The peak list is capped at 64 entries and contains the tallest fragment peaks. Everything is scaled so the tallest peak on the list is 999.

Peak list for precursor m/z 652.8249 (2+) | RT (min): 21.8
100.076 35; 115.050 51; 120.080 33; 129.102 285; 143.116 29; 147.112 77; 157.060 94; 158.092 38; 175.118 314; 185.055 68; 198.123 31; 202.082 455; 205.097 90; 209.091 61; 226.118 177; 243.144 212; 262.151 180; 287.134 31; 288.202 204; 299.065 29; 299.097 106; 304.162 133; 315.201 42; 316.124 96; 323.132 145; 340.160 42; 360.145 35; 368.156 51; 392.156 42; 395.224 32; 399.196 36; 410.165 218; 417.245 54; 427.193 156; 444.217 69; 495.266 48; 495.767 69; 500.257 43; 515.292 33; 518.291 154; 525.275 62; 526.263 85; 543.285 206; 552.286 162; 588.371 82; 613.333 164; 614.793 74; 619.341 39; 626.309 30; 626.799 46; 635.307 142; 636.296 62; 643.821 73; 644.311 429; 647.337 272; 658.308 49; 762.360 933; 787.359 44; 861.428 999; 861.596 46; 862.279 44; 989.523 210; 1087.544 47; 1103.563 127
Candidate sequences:
- SNNKVDETIER (confidence 0.99)
Formula: C52H89N17O22; Monoisotopic mass: 1303.6368 Da; Bonds covered: 9 of 10; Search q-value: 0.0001
Fragment ions: 158.092 (y1-17); 175.118 (y1); 185.055 (b2-17); 202.082 (b2); 243.144 (int. NK); 287.134 (y2-17); 299.097 (b3-17); 304.162 (y2); 316.124 (b3); 417.245 (y3); 427.193 (b4-17); 444.217 (b4); 495.266 (y8^2); 515.292 (a5); 518.291 (y4); 525.275 (b5-18); 526.263 (b5-17); 543.285 (b5); 552.286 (y9^2); 643.821 (parent-18^2); 644.311 (parent-17^2); 647.337 (y5); 658.308 (b6); 762.360 (y6); 787.359 (b7); 861.428 (y7); 989.523 (y8); 1103.563 (y9)

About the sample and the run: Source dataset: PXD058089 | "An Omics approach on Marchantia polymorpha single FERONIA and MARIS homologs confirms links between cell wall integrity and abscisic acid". The biological source of the sample is Marchantia polymorpha. The sample: run type: fraction series; material: thallus with rhizoids; pooled conditions: Tak-1, Tak-2, Mpfer-1, Mpmri-1; extract: strong cation exchange fractionation; fraction: SCX fraction 7. The peptides result from digestion with trypsin. Data were collected with HCD fragmentation on Q Exactive Plus.